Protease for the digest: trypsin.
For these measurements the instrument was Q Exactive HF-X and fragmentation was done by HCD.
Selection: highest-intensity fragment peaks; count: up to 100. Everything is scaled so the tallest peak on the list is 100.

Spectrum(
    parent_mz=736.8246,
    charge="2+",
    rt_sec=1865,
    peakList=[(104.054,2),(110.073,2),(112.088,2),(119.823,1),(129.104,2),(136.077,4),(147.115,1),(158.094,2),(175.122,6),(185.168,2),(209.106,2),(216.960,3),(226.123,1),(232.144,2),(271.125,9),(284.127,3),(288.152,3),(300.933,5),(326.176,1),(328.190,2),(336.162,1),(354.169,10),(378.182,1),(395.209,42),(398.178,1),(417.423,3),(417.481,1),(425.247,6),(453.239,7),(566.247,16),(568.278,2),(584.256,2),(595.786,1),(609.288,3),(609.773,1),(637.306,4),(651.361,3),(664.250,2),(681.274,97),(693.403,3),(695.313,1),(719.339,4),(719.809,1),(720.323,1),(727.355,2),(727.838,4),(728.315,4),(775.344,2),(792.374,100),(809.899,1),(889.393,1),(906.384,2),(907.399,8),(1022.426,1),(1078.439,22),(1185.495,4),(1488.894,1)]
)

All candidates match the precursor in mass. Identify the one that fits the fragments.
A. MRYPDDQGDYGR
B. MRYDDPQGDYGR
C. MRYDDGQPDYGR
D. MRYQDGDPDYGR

Choice B (MRYDDPQGDYGR). Matching the b and y ions to the spectrum gives 9 for A, 13 for B, 11 for C and 7 for D.

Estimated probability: 99%
Peak assignments: 792.374 = y7; 681.274 = b5; 395.209 = y3; 1078.439 = b9; 566.247 = b4; 271.125 = b2-NH3; 907.399 = y8; 175.122 = y1; 728.315 = precursor-NH3²⁺; 136.077 = imm Y; 1185.495 = y10; 288.152 = b2; 104.054 = imm M; 158.094 = y1-NH3; 664.250 = b5-NH3; 906.384 = b7; 232.144 = y2; 112.088 = imm R-NH3; 775.344 = y7-NH3; 378.182 = y3-NH3; 695.313 = y6; 889.393 = y8-H2O; 226.123 = internal PQ; 1022.426 = y9